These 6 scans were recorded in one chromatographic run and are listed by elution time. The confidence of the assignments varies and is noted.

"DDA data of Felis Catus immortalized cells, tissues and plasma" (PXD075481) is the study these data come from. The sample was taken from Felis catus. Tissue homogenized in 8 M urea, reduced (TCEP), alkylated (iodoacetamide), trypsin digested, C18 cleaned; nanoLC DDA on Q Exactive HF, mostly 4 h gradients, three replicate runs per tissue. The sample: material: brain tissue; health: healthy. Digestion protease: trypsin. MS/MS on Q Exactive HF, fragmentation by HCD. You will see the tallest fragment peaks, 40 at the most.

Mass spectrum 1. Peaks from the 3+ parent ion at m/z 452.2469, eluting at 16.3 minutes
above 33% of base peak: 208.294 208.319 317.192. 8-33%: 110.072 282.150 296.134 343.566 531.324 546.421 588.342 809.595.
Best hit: ASHLQTQGTLAAR selected as M+1 [fairly confident]
Assignments:
317.192  y3+
588.342  y6+
110.072  Imm-H
531.324  y5+
296.134  b3+

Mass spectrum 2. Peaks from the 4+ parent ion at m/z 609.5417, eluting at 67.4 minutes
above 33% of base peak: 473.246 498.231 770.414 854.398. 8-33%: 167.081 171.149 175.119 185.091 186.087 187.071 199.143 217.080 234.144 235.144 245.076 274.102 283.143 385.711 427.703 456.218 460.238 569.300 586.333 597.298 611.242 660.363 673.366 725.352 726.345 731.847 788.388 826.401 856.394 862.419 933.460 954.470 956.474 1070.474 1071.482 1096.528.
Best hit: SADESGQALLTAGHYASDEVREK selected as M+1 [fairly confident]
Assignments:
1096.528  y9+
933.460  y8+
788.388  y14++
731.847  y13++
1071.482  b21-NH3++
862.419  y7+
274.102  b3+
660.363  y5+

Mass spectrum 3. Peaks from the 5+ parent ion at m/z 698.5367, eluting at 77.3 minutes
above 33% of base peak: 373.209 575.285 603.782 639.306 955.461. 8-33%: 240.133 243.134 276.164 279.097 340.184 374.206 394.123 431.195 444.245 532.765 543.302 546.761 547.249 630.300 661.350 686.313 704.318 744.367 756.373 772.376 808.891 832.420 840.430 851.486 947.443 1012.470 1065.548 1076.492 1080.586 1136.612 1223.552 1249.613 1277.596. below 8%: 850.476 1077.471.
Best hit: LSWRPAEDHNAPIEKYDIEFEDKEMAPEK selected as M+1 [confident]
Assignments:
373.209  y3+
603.782  b10++
955.461  b8+
639.306  b11++
575.285  y5+
704.318  y6+
444.245  y4+
1076.492  y9+
243.134  int. IE
1277.596  b11+
947.443  y8+
546.761  b9++
1223.552  y10+
808.891  b14++
279.097  int. YD
340.184  int. PIE
744.367  b13++
686.313  y6-H2O+
630.300  b11-H2O++
832.420  y7+
543.302  b4+
840.430  b7+

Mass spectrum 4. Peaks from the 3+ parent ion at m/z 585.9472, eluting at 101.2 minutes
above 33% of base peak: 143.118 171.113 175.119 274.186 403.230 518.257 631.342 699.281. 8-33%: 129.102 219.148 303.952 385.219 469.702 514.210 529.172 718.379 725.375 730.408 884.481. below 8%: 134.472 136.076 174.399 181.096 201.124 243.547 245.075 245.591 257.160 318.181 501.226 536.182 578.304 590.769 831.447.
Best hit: DEARNVFYELEDVR selected as M+1 [leaning]; or DEARN(+0.98)VFYELEDVR [doubtful]
The 1 Da shift has two readings: isotope or deamidation.
Assignments (best match):
274.186  y2+
175.119  y1+
631.342  y5+
518.257  y4+
501.226  y4-NH3+
136.076  Imm-Y
257.160  y2-NH3+
245.075  b2+

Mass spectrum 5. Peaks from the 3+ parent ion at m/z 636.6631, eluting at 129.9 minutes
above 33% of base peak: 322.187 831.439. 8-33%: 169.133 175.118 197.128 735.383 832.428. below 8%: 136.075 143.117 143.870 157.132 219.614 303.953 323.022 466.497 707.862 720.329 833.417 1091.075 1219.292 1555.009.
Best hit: LAMQEFMILPVGAANFR [leaning]
Assignments:
322.187  y2+
831.439  y8+
169.133  int. PV-CO
175.118  y1+
197.128  int. PV
720.329  b6+
157.132  a2+

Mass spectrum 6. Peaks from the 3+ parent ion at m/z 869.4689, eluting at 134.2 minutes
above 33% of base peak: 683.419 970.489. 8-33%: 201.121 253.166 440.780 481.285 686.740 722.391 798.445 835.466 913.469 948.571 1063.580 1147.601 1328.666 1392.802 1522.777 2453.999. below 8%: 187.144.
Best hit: LRPNPGSLLDTIEDLGDDPALNLR selected as M+2 [fairly confident]
Assignments:
683.419  y6+
970.489  y9+
798.445  y7+
1063.580  b10+
835.466  b8+
253.166  b2-NH3+
722.391  b7+
948.571  b9+
1147.601  b11-NH3+
913.469  y8+
201.121  int. SL
481.285  b4+